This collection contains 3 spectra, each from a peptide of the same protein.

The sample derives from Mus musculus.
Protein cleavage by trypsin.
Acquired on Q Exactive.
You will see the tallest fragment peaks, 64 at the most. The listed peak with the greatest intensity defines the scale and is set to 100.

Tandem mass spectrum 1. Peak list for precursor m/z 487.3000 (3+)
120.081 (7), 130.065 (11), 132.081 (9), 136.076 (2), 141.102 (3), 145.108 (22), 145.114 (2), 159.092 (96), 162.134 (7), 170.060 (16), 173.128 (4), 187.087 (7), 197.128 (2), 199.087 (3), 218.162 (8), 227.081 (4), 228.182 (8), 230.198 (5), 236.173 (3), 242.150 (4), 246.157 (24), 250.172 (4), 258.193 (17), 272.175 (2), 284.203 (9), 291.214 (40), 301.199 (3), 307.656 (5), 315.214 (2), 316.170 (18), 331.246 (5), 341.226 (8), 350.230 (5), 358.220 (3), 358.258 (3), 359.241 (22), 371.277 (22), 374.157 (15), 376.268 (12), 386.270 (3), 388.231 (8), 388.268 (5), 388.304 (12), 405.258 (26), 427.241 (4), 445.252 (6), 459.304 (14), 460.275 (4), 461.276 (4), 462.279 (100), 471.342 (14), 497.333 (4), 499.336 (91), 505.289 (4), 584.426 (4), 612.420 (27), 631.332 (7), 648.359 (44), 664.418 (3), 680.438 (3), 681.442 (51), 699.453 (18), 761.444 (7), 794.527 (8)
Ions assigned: 291.21 y1; 405.26 y2; 462.28 y3; 648.36 y4; 761.44 y5; 258.19 b1; 371.28 b2; 499.34 b3; 612.42 b4; 699.45 b5; 388.23 y2-NH3; 445.25 y3-NH3; 631.33 y4-NH3; 316.17 y4-NH3++; 681.44 b5-H2O; 794.53 b6-H2O; 230.20 a1; 471.34 a3; 584.43 a4; 242.15 int(LQ); 159.09 imm W; 145.11 tag ion
Top hit: [iTRAQ4plex]-LLQISLWGNK[iTRAQ4plex]
How sure: 99%
Alternative assignments: n/a

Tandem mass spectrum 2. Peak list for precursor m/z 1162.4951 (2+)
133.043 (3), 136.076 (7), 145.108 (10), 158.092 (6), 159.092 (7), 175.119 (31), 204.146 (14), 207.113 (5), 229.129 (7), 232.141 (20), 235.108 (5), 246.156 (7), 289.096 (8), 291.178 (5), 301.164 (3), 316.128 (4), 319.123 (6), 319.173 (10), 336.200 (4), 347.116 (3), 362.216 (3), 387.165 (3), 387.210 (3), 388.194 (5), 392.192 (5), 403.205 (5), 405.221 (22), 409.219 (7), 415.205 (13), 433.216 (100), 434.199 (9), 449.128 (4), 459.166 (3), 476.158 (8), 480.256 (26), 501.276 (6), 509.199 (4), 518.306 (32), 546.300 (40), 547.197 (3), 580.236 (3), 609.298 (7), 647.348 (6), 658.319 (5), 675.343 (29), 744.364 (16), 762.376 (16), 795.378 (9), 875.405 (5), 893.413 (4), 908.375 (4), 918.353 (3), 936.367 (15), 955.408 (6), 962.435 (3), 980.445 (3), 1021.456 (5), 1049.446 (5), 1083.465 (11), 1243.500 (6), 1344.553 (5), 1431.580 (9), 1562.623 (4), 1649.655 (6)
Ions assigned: 175.12 y1; 246.16 y2; 409.22 y3; 480.26 y4; 609.30 y5; 795.38 y6; 955.41 y7; 1083.47 y9; 1243.50 y10; 1344.55 y11; 1431.58 y12; 1562.62 y13; 1649.66 y14; 232.14 b1; 319.17 b2; 433.22 b3; 546.30 b4; 675.34 b5; 762.38 b6; 893.41 b7; 980.45 b8; 158.09 y1-NH3; 229.13 y2-NH3; 392.19 y3-NH3; 301.16 b2-H2O; 415.21 b3-H2O; 658.32 b5-NH3; 744.36 b6-H2O; 875.41 b7-H2O; 962.44 b8-H2O; 204.15 a1; 291.18 a2; 405.22 a3; 518.31 a4; 647.35 a5; 207.11 int(AY-CO); 235.11 int(AY); 289.10 int(C[Carbamidomethyl]GA); 316.13 int(WE); 319.12 int(C[Carbamidomethyl]W-CO); 347.12 int(C[Carbamidomethyl]W); 387.17 int(WEA); 449.13 int(C[Carbamidomethyl]GAC[Carbamidomethyl]); 476.16 int(C[Carbamidomethyl]WE); 547.20 int(AC[Carbamidomethyl]WE); 133.04 imm C(cam); 136.08 imm Y; 159.09 imm W; 145.11 tag ion
Top hit: [iTRAQ4plex]-SSNLESMSTC[Carbamidomethyl]GAC[Carbamidomethyl]WEAYAR
How sure: 99%
Alternative assignments: n/a

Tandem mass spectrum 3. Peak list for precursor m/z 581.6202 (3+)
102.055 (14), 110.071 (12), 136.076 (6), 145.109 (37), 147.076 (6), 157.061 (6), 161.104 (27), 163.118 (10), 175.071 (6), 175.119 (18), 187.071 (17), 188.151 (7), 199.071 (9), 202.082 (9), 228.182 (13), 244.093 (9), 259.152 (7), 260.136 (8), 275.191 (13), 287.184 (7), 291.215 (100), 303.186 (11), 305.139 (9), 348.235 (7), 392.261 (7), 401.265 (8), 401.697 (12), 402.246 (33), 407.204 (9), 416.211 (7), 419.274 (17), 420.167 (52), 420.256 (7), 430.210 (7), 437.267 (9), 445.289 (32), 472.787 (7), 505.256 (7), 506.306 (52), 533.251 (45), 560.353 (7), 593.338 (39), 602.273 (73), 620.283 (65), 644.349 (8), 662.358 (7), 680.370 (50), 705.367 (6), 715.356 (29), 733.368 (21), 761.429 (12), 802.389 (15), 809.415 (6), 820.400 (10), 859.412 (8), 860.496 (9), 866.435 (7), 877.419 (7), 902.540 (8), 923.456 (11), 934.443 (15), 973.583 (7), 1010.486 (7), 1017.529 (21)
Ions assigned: 291.22 y1; 419.27 y2; 506.31 y3; 593.34 y4; 680.37 y5; 809.42 y6; 866.44 y7; 923.46 y8; 1010.49 y9; 305.14 b1; 420.17 b2; 533.25 b3; 620.28 b4; 733.37 b5; 820.40 b6; 877.42 b7; 934.44 b8; 401.27 y2-H2O; 402.25 y2-NH3; 602.27 b4-H2O; 715.36 b5-H2O; 802.39 b6-H2O; 859.41 b7-H2O; 505.26 a3; 147.08 int(SS-CO); 157.06 int(SS-H2O); 175.07 int(SS); 187.07 int(GE); 202.08 int(SGG); 244.09 int(GGE); 102.06 imm E; 145.11 tag ion
Top hit: [iTRAQ4plex]-C[Carbamidomethyl]DLSLSGGESSSQK[iTRAQ4plex]
How sure: 99%
Alternative assignments: n/a

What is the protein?
Damage-control phosphatase ARMT1 (Armt1, A6H630).

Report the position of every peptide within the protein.
LLQISLWGNK (183-192), CDLSLSGGESSSQK (193-206), SSNLESMSTCGACWEAYAR (304-322).

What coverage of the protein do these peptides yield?
The peptides cover 43 of the 439 residues, i.e. 10%.